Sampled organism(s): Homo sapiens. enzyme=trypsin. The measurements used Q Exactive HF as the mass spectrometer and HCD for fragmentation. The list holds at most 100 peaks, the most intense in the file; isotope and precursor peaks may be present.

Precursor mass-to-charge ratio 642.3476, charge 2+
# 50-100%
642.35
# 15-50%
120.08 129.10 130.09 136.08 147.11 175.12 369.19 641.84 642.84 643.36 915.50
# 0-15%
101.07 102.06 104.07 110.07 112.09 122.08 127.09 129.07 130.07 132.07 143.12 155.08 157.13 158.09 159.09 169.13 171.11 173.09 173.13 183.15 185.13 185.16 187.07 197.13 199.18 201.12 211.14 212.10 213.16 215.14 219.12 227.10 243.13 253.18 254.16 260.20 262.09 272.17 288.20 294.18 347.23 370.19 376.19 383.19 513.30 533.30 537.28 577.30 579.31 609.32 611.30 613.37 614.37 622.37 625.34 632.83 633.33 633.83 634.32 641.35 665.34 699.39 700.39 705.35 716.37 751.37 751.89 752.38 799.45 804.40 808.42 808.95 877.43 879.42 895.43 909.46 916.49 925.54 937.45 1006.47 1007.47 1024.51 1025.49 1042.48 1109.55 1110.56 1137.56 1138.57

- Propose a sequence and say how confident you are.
  RPDPID[Carbamidomethyl]WSLK - strong

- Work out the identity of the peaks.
  y1-H2O (129.10), y1-NH3 (130.09), y1 (147.11), immonium W (159.09), b2 (254.16), y2 (260.20), y3 (347.23), b3 (369.19), b3 13C (370.19), b6++ (376.19), internal PID[Carbamidomethyl] (383.19), y4 (533.30), b5 (579.31), precursor-H2O++ (633.33), precursor-NH3++ (633.83), precursor-NH3++ 13C (634.32), y5 (705.35), b6 (751.37), b6 13C (752.38), a7 (909.46), y7 (915.50), y7 13C (916.49), b7 (937.45), b8-H2O (1006.47), b8-H2O 13C (1007.47), y9-H2O (1109.55), y9-H2O 13C (1110.56), b9 (1137.56), b9 13C (1138.57)